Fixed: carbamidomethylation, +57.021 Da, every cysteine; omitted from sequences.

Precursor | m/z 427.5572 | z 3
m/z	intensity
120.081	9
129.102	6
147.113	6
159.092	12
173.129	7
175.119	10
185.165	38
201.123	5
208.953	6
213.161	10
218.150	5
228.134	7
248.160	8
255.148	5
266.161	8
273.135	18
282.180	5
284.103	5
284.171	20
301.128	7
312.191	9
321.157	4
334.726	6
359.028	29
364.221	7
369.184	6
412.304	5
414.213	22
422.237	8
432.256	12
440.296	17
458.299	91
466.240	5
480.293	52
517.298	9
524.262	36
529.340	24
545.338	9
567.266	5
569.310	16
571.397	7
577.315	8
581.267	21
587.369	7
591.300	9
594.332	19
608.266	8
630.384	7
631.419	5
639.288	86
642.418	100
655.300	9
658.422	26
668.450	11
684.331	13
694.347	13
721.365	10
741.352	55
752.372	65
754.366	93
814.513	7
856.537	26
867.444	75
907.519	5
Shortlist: {"INWLCNPVHK": 0.99}
Share of listed intensity explained: 26%
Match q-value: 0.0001
Precursor neutral mass: 1279.650 Da
Residues the ladder does not order: I1-N2, P7-V8
Fragment matches: 147.113 -> y1, 284.171 -> y2, 480.293 -> y4, 594.332 -> y5, 754.366 -> y6, 867.444 -> y7, 228.134 -> b2, 414.213 -> b3, 129.102 -> y1-H2O, 266.161 -> y2-H2O, 159.092 -> immonium W
Likely interfering peptide: IGDFGFAK (2+), giving 218.150 -> y2, 422.237 -> y4, 569.310 -> y5, 684.331 -> y6, 741.352 -> y7

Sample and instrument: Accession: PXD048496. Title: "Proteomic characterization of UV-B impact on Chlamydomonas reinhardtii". Source organism: Chlamydomonas reinhardtii. Cleavage enzyme: trypsin. Instrument of acquisition: Q Exactive HF.